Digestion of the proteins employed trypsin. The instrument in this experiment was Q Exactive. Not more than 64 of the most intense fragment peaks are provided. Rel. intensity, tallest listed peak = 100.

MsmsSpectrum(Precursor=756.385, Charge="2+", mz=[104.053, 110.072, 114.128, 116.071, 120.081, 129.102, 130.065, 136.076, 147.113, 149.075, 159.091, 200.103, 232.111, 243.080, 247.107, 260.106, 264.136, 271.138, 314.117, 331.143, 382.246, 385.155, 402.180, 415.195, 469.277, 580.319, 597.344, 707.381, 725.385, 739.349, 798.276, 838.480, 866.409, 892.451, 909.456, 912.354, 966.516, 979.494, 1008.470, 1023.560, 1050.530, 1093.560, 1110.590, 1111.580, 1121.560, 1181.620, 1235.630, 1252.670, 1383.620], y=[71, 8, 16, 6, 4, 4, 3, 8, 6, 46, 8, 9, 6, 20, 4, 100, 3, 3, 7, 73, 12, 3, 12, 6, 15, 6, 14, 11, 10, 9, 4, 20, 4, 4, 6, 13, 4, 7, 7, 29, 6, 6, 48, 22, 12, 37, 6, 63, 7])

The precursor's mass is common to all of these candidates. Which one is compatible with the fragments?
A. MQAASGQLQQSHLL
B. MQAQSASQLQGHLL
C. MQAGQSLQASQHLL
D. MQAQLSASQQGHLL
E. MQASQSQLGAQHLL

Option A: MQAASGQLQQSHLL. b and y ions matched: 12 for A, 5 for B, 6 for C, 5 for D and 5 for E.

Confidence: 0.99
Peak labels: 260.106 [b2], 331.143 [b3], 104.053 [Imm-M], 1252.670 [y12], 1110.590 [y10], 1181.620 [y11], 1023.560 [y9], 243.080 [b2-NH3], 838.480 [y7], 469.277 [y4], 597.344 [y5], 382.246 [y3], 402.180 [b4], 707.381 [y6-H2O], 725.385 [y6], 200.103 [int. QA], 110.072 [Imm-H], 314.117 [b3-NH3], 232.111 [a2], 1093.560 [y10-NH3], 1235.630 [y12-NH3], 271.138 [int. QAA], 385.155 [b4-NH3]